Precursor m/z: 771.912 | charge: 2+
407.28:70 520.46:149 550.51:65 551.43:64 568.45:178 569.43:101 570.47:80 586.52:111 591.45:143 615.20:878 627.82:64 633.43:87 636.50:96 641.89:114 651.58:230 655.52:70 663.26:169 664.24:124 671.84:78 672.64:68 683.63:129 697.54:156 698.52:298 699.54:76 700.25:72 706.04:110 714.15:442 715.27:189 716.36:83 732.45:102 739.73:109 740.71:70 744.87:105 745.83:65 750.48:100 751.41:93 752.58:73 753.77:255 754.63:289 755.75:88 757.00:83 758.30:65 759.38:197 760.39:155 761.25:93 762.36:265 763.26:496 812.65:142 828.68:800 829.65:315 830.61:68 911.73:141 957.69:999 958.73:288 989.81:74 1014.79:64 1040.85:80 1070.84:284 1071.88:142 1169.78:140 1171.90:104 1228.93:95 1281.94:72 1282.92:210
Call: SLGNTIEPQELVSR
Confidence in the match: confident
PTMs: none; Theoretical neutral mass: 1541.8049 Da; Share of listed intensity explained: 40%; Bond coverage: 6 of 13; Observed mass: 1541.809 Da
Explained peaks:
407.28 70 n/a
520.46 149 n/a
550.51 65 n/a
551.43 64 n/a
568.45 178 b_6-H2O
569.43 101 n/a
570.47 80 n/a
586.52 111 b_6
591.45 143 n/a
615.20 878 n/a
627.82 64 n/a
633.43 87 n/a
636.50 96 n/a
641.89 114 n/a
651.58 230 n/a
655.52 70 n/a
663.26 169 n/a
664.24 124 n/a
671.84 78 n/a
672.64 68 n/a
683.63 129 n/a
697.54 156 b_7-H2O
698.52 298 b_7-NH3
699.54 76 b_7-NH3 iso1
700.25 72 n/a
706.04 110 n/a
714.15 442 n/a
715.27 189 n/a
716.36 83 n/a
732.45 102 n/a
739.73 109 n/a
740.71 70 n/a
744.87 105 n/a
745.83 65 n/a
750.48 100 n/a
751.41 93 n/a
752.58 73 n/a
753.77 255 n/a
754.63 289 n/a
755.75 88 n/a
757.00 83 n/a
758.30 65 n/a
759.38 197 n/a
760.39 155 n/a
761.25 93 n/a
762.36 265 n/a
763.26 496 p-H2O++
812.65 142 b_8
828.68 800 y_7
829.65 315 y_7 iso1
830.61 68 n/a
911.73 141 n/a
957.69 999 y_8
958.73 288 y_8 iso1
989.81 74 n/a
1014.79 64 n/a
1040.85 80 n/a
1070.84 284 y_9
1071.88 142 y_9 iso1
1169.78 140 n/a
1171.90 104 y_10
1228.93 95 n/a
1281.94 72 b_12
1282.92 210 n/a

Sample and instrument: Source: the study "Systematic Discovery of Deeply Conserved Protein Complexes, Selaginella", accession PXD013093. Sample source (organism): Selaginella moellendorffii. Sample conditions: run type: fraction series; material: green tissue; extract: native protein extract, size exclusion chromatography; fraction: SEC fraction 20. The enzyme used for digestion was trypsin. Note that the instrument was Orbitrap Fusion Lumos. Low-resolution MS/MS; allow 0.5 m/z on fragment masses.